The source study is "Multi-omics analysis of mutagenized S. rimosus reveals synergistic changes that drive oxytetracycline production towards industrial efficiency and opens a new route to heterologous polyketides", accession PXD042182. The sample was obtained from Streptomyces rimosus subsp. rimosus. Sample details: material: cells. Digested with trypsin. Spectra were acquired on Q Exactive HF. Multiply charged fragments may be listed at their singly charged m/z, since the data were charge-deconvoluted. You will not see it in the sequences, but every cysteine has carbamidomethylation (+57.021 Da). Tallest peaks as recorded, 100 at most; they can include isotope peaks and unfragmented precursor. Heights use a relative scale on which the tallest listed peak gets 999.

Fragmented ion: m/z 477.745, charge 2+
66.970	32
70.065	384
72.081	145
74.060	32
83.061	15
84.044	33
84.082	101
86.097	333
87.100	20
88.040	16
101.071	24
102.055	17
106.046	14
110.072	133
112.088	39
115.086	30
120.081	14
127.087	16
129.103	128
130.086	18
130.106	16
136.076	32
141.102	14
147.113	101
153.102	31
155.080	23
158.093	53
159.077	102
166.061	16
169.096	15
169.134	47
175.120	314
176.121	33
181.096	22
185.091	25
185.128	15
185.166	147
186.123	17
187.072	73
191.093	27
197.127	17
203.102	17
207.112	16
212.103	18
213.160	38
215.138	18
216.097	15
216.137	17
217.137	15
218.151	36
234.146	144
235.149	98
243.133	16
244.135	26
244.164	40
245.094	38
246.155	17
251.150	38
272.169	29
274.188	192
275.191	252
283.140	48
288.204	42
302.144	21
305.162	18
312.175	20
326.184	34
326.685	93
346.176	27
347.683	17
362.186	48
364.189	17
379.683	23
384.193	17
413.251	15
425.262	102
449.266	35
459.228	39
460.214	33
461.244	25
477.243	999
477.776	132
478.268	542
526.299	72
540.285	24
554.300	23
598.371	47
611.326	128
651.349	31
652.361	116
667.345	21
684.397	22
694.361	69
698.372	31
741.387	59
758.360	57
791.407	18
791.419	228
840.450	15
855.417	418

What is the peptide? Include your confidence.
VPM(ox)ADIHR
Confidence: 99%

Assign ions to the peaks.
70.065: P immonium
72.081: V immonium
86.097: L/I immonium
87.100: L/I immonium M+1
88.040: D immonium
110.072: H immonium
112.088: R-NH3 immonium
158.093: y1-NH3
169.134: a2
175.120: y1
176.121: y1 M+1
197.127: b2
312.175: y2
347.683: y6-CH4SO++
379.683: y6++
425.262: y3
540.285: y4
611.326: y5
694.361: y6-CH4SO
758.360: y6
791.419: y7-CH4SO
855.417: y7

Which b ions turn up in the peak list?
b2.

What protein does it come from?
Phosphoglycolate phosphatase (gph1, A0ABY3YVZ8), residues 37 to 44.

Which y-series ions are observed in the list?
y1, y2, y3, y4, y5, y6 and y7.